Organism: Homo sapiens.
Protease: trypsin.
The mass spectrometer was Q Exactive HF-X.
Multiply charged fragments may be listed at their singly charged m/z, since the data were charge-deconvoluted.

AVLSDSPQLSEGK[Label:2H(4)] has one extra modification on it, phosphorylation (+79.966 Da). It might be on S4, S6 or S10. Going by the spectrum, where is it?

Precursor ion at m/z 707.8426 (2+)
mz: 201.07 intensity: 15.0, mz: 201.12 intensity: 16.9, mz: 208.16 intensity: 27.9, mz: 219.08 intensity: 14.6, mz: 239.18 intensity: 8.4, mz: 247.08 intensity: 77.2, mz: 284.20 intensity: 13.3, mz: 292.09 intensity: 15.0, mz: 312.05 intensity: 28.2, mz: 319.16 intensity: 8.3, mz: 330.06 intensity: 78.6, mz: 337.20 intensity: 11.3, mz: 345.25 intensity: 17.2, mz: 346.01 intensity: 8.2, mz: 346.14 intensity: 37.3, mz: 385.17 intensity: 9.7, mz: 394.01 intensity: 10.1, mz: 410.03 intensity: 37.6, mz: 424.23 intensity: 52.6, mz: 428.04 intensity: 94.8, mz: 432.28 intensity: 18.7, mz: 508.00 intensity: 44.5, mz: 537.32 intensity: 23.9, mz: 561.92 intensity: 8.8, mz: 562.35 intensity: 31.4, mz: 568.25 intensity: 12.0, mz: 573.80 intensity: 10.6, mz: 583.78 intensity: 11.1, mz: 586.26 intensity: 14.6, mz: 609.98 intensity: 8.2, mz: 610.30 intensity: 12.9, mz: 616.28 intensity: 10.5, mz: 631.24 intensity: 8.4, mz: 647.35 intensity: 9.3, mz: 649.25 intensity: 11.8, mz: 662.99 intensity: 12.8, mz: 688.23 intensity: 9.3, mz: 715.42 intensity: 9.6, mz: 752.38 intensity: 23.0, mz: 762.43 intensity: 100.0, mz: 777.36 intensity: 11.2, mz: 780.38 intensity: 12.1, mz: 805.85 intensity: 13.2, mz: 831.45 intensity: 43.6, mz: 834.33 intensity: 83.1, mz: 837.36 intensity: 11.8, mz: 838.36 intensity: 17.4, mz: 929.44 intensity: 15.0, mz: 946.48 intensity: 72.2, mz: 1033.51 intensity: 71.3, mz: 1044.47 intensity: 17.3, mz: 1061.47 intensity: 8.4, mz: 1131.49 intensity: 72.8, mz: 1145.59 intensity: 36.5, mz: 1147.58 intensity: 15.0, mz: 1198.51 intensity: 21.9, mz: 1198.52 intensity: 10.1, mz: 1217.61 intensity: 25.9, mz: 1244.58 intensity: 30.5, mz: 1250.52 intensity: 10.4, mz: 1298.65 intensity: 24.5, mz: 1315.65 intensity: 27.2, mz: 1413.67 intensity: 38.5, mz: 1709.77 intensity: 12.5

S6 bears the modification, and the peptide is AVLSDS[Phospho]PQLSEGK[Label:2H(4)]. y8 at 929.44 and y9 at 1044.47 will fit S6 but will not fit S4. For y4 at 424.23, y5 at 537.32 and y7 at 762.43, S6 gives a match and placement on S10 gives none.

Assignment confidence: near certain
Peak labels: 208.16 y2 | 284.20 b3 | 337.20 y3 | 424.23 y4 | 537.32 y5 | 573.80 y11-H3PO4^2 | 762.43 y7 | 780.38 b8-H3PO4 | 831.45 y8-H3PO4 | 929.44 y8 | 946.48 y9-H3PO4 | 1033.51 y10-H3PO4 | 1044.47 y9 | 1061.47 b10-NH3 | 1131.49 y10 | 1244.58 y11